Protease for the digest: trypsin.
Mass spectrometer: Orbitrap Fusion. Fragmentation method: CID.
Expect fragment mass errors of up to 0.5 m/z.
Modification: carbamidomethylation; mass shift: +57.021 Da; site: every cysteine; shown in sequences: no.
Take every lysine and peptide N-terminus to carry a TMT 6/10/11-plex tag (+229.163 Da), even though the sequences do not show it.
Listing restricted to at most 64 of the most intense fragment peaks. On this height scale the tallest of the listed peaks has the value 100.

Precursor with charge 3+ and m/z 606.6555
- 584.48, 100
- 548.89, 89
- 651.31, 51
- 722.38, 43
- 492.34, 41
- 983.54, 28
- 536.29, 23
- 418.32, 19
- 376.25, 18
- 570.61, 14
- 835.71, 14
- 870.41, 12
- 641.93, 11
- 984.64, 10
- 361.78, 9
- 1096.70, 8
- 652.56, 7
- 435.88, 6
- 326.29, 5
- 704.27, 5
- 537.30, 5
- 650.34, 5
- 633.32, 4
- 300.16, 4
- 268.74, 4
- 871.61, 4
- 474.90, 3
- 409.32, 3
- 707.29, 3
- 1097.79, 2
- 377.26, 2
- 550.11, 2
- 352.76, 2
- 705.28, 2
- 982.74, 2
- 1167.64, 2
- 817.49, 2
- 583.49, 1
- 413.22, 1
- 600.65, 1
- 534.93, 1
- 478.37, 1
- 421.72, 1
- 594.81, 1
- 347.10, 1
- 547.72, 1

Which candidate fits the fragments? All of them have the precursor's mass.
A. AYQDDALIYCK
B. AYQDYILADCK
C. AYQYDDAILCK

Select B (AYQDYILADCK). The matched b and y ions number 4 for A, 15 for B and 5 for C.

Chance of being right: 99%
What each peak is: y2++ (268.74), y3++ (326.29), y4++ (361.78), y1 (376.25), y1 iso1 (377.26), y5-H2O++ (409.32), y5++ (418.32), b5++ (435.88), y6++ (474.90), b6++ (492.34), y2 (536.29), y2 iso1 (537.30), b7++ (548.89), b8++ (584.48), b9++ (641.93), y3 (651.31), y4-H2O (704.27), y4-H2O iso1 (705.28), b4 (707.29), y4 (722.38), b5 (870.41), b6 (983.54), b6 iso1 (984.64), b7 (1096.70), b7 iso1 (1097.79), b8 (1167.64)